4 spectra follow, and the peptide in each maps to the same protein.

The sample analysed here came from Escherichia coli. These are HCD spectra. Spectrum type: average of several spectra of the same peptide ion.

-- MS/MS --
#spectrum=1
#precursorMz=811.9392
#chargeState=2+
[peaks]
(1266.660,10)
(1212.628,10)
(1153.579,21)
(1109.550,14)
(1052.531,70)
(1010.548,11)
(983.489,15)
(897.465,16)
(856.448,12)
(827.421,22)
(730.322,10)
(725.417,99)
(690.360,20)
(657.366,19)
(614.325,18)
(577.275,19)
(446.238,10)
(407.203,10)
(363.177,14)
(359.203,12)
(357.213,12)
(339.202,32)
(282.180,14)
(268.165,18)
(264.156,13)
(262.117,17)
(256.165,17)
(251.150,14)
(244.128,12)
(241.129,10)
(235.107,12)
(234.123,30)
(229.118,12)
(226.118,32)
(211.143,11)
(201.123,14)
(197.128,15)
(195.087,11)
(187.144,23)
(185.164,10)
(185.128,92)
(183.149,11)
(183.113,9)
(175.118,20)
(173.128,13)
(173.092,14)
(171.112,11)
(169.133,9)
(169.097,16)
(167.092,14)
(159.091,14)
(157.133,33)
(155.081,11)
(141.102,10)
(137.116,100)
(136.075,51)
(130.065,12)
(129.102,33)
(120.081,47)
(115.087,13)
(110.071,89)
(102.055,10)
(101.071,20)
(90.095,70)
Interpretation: LAATITPQHLMFNR[Label:13C(6)15N(4)]
Assignment confidence: very strong
Labelled peaks:
185.128	b2
110.071	immonium H
1052.531	y8
120.081	immonium F
157.133	a2
226.118	int(AAT-H2O)
339.202	b4-H2O
827.421	y6
1153.579	y9
690.360	y5
101.071	immonium Q
577.275	y4
256.165	b3
363.177	int(PQH)
357.213	b4
244.128	int(AAT)
446.238	y3
1266.660	y10

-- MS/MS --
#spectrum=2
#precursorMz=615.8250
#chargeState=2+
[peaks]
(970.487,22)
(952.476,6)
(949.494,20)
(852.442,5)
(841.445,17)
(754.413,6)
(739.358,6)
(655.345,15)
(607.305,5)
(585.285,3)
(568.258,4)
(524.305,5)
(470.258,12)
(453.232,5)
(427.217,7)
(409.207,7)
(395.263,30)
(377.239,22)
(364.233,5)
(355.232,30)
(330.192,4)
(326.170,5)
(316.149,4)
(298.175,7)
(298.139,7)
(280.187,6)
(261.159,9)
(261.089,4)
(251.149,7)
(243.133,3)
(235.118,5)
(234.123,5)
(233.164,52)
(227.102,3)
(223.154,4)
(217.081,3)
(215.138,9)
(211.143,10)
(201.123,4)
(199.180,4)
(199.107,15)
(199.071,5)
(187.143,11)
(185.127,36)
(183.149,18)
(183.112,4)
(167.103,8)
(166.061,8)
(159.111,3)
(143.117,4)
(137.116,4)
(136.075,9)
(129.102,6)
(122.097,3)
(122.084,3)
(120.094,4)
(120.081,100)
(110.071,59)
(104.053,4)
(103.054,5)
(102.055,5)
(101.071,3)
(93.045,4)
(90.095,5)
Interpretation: FIESVMEPLR[Label:13C(6)15N(4)]
Assignment confidence: very strong
Labelled peaks:
120.081	immonium F
233.164	a2
185.127	y1
395.263	y3
970.487	y8
183.149	int(PL-CO)
841.445	y7
655.345	y5
199.107	int(EP-CO)
211.143	int(PL)
261.159	b2
215.138	int(IE-CO)
298.139	int(ESV-H2O)
952.476	y8-H2O
754.413	y6
607.305	precursor-NH3++
199.071	int(ES-H2O)
524.305	y4
102.055	immonium E
261.089	int(ME)
316.149	int(ESV)
104.053	immonium M
227.102	int(EP)
217.081	int(ES)
243.133	int(IE)

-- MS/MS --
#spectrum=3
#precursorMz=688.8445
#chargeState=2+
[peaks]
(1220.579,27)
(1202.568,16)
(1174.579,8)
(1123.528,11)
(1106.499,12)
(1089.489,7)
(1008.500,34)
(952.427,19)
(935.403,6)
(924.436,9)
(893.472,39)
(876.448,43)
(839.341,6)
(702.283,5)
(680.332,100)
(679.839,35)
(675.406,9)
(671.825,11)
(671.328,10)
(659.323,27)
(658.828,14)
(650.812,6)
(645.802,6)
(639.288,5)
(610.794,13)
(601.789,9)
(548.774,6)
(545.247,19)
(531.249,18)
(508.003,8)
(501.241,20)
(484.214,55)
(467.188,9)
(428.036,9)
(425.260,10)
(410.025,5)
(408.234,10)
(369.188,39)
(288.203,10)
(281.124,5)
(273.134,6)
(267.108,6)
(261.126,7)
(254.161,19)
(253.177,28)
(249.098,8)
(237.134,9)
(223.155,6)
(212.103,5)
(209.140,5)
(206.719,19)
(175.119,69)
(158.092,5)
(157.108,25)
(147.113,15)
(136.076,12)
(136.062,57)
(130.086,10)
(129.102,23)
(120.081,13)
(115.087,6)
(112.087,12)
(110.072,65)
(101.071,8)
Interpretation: RPDDW[Dioxidation]HLHLR
Assignment confidence: very strong
Labelled peaks:
680.332	precursor-NH3++
175.119	y1
110.072	immonium H
484.214	b4
876.448	y6-NH3
369.188	b3
893.472	y6
679.839	precursor-H2O++
1008.500	y7
1220.579	y9
157.108	y1-H2O
545.247	b8++
952.427	b7
254.161	b2
1202.568	b9
610.794	y9++
1106.499	y8-NH3
112.087	immonium R-NH3
1123.528	y8
288.203	y2
425.260	y3
408.234	y3-NH3
924.436	a7
467.188	b4-NH3
601.789	b9++
675.406	y5
237.134	b2-NH3
1174.579	a9
1089.489	b8
839.341	b6
935.403	b7-NH3
702.283	b5
158.092	y1-NH3

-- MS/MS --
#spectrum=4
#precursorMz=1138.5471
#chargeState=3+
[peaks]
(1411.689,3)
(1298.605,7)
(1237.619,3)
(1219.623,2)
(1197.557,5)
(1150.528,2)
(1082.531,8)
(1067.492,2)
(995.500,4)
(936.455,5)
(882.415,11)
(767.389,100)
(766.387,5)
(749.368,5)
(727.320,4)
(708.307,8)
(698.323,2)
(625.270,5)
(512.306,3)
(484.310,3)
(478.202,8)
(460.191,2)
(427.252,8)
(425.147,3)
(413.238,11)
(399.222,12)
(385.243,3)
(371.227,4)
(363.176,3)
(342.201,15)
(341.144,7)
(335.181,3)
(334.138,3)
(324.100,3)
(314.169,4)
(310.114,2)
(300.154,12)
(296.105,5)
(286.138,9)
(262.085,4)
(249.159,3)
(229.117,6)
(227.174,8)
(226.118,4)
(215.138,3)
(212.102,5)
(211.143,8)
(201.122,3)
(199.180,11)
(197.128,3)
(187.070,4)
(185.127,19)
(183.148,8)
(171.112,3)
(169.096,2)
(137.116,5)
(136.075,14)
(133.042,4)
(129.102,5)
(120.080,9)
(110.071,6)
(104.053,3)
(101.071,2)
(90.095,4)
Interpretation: ILDAVPAGHDFTPLMTC[Carbamidomethyl]YLTDSLDPNELER[Label:13C(6)15N(4)]
Assignment confidence: very strong
Labelled peaks:
767.389	y6
185.127	y1
342.201	b3
136.075	immonium Y
300.154	int(LDA)
399.222	int(LDAV)
882.415	y7
199.180	a2
413.238	b4
286.138	int(DAV)
120.080	immonium F
478.202	int(PAGHD)
211.143	int(PL)
183.148	int(PL-CO)
1082.531	y9
427.252	y3
227.174	b2
1298.605	y11
341.144	int(PNE)
110.071	immonium H
229.117	int(LD)
1197.557	y10
296.105	int(C[Carbamidomethyl]Y-CO)
625.270	int(PAGHDF)
212.102	int(PN)
262.085	int(TC[Carbamidomethyl])
133.042	immonium C(cam)
187.070	int(DA)
226.118	int(PAG)
314.169	y2
995.500	y8
363.176	int(PAGH)
1237.619	b12
215.138	int(LT)
324.100	int(C[Carbamidomethyl]Y)
385.243	a4
512.306	b5
104.053	immonium M
484.310	a5
201.122	int(SL)
425.147	int(TC[Carbamidomethyl]Y)
197.128	int(VP)
1411.689	y12
171.112	int(AV)
169.096	int(PA)
310.114	int(GHD)

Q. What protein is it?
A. Dihydroorotase (pyrC, P05020).

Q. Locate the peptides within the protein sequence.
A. RPDDWHLHLR (12-21), ILDAVPAGHDFTPLMTCYLTDSLDPNELER (63-92), FIESVMEPLR (157-166), LAATITPQHLMFNR (195-208).

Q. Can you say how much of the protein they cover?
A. 64 of 348 residues covered (18%).